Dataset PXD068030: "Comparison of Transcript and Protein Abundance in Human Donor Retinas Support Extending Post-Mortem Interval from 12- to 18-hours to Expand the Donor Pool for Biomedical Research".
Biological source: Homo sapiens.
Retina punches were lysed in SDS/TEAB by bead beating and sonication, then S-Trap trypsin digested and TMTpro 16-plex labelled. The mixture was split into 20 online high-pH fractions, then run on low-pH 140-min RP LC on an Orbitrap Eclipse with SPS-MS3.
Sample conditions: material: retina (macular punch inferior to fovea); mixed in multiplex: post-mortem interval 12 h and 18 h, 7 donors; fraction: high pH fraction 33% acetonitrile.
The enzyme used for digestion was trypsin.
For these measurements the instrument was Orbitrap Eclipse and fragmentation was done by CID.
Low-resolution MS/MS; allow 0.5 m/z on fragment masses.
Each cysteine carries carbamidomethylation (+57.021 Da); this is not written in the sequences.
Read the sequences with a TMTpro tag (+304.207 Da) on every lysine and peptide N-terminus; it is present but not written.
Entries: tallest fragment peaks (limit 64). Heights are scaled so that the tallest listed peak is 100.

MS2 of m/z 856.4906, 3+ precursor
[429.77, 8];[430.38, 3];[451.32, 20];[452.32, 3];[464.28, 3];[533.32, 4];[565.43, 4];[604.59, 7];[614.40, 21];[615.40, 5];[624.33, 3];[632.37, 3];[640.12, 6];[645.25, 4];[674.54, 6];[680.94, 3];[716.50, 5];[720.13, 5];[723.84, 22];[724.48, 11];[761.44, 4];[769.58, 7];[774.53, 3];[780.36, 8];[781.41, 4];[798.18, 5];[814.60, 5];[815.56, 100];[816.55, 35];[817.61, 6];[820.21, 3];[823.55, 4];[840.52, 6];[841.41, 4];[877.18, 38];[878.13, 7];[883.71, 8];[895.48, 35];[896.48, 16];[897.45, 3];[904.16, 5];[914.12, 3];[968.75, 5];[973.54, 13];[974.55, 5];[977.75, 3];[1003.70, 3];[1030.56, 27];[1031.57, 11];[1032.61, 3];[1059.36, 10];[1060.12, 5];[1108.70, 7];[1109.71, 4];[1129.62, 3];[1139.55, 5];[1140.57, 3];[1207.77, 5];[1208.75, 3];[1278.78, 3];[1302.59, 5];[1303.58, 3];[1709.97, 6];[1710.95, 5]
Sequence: VQALVPPVVACVGDPFYK [99%]
PTMs: only the fixed ones
Theoretical neutral mass: 2566.4478 Da
Error: +0.8 ppm
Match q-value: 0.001
Termini: one end was not made by the enzyme
What each peak is: 451.32 = y1; 614.40 = y2; 761.44 = y3; 429.77 = y4²⁺; 973.54 = y5; 1030.56 = y6; 1129.62 = y7; 565.43 = y7²⁺; 680.94 = y9²⁺; 877.18 = y13²⁺; 716.50 = b4; 815.56 = b5; 1108.70 = b8; 1207.77 = b9; 604.59 = b9²⁺; 1278.78 = b10; 769.58 = b12²⁺; 1709.97 = b14; 904.16 = b15²⁺; 1059.36 = b17²⁺; 840.52 = y4-H2O; 895.48 = b15-H2O²⁺ or b6-NH3; 452.32 = y1 M+1; 615.40 = y2 M+1; 816.55 = b5 M+1; 841.41 = y4-H2O M+1; 974.55 = y5 M+1; 1031.57 = y6 M+1; 1109.71 = b8 M+1; 1208.75 = b9 M+1; 1710.95 = b14 M+1